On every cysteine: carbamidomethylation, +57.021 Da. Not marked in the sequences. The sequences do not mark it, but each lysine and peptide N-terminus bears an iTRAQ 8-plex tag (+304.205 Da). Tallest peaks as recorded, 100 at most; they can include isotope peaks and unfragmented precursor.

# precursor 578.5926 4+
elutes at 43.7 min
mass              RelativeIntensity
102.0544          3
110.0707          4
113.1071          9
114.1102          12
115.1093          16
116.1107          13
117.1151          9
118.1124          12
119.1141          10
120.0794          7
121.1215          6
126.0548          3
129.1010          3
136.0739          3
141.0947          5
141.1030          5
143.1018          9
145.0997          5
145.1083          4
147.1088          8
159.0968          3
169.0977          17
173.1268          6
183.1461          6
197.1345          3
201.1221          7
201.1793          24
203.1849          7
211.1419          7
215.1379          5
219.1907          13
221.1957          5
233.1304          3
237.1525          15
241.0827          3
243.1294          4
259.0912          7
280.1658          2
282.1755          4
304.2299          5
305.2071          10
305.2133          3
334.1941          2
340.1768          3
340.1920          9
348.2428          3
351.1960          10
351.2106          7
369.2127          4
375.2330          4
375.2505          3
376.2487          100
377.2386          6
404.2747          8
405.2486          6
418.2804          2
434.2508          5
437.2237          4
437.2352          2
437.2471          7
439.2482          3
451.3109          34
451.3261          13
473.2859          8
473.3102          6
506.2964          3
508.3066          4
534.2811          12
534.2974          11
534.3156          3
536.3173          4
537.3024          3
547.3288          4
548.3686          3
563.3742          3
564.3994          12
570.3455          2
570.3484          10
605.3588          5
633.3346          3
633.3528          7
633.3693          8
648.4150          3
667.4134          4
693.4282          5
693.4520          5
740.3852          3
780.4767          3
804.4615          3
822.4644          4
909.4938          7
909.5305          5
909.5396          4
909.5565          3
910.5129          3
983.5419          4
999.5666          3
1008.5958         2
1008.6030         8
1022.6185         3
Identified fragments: y1 451.31; y2 564.40; y3 693.45; y6 1022.62; b1 376.25; b2 473.31; b3 570.35; b4 667.41; b5 780.48; b6 909.53; b7 1008.60; y4-18 804.46; PALS internal 369.21; PPPI internal 405.25; PPIE internal 437.24; Imm-E 102.05; tag ion 305.21; reporter ion 113.11; reporter ion 114.11; reporter ion 115.11; reporter ion 116.11; reporter ion 117.12; reporter ion 118.11; reporter ion 119.11; reporter ion 121.12
Proposed sequence: APPPIEVPALSLEELK (99%)
Mass error: -10.7 ppm
Share of listed intensity explained: 41%
Cleavages seen: 11 of 15
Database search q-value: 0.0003
Precursor neutral mass: 2310.341 Da
Order taken from the database: P8-L10, S11-E13

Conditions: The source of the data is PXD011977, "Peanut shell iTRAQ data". The sample derives from Arachis hypogaea. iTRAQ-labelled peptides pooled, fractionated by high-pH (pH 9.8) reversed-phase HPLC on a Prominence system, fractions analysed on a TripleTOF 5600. The sample: run type: fraction series; material: shell; extract: high-pH reversed-phase peptide fraction; itraq channels: mixed treatment conditions. The protein sample was treated with trypsin for digestion. The spectra were recorded on TripleTOF 5600.